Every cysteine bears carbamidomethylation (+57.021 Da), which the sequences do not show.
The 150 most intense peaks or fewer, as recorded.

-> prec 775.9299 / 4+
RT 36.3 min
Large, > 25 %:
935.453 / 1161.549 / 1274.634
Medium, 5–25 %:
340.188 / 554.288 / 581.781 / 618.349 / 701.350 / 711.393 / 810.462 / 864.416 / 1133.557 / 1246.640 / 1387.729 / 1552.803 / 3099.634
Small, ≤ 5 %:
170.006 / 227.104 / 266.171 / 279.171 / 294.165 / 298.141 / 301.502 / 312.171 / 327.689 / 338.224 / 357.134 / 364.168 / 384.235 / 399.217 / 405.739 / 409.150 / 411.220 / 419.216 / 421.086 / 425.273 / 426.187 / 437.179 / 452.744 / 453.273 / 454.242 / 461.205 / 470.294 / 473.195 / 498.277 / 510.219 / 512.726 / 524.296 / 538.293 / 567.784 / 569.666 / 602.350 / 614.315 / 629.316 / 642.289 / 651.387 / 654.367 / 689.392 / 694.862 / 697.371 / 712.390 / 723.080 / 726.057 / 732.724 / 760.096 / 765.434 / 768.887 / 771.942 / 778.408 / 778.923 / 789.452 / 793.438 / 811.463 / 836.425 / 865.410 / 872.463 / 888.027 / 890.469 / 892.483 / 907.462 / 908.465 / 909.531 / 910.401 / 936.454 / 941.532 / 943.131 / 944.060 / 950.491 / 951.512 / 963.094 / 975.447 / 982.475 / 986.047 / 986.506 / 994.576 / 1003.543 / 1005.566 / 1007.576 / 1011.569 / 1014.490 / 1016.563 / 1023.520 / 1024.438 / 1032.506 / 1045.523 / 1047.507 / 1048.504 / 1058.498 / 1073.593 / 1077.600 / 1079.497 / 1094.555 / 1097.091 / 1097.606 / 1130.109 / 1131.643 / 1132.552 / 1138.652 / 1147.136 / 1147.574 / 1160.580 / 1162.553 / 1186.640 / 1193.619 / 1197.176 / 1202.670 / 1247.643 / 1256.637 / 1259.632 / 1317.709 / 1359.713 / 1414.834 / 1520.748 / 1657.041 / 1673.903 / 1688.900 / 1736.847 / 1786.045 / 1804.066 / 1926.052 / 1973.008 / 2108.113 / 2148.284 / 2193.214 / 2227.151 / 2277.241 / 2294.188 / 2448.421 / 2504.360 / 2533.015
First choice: [Gln->pyro-Glu]-QVRPIVGPFHAVLKLEM[Oxidation]NYVVGGVVSHR
Conf.: about even
Peak assignments:
y6++	327.689
y8++	405.739
y4+	498.277
y6+	654.367
y7+	711.393
y7+ 13C	712.390
y8-NH3+	793.438
y8+	810.462
y8+ 13C	811.463
y9+	909.531
y11+	1186.640
b23+	2504.360

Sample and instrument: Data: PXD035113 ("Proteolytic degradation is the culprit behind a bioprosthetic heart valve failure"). Species sampled: Homo sapiens. Protease: trypsin. The experiment used maXis as its mass spectrometer.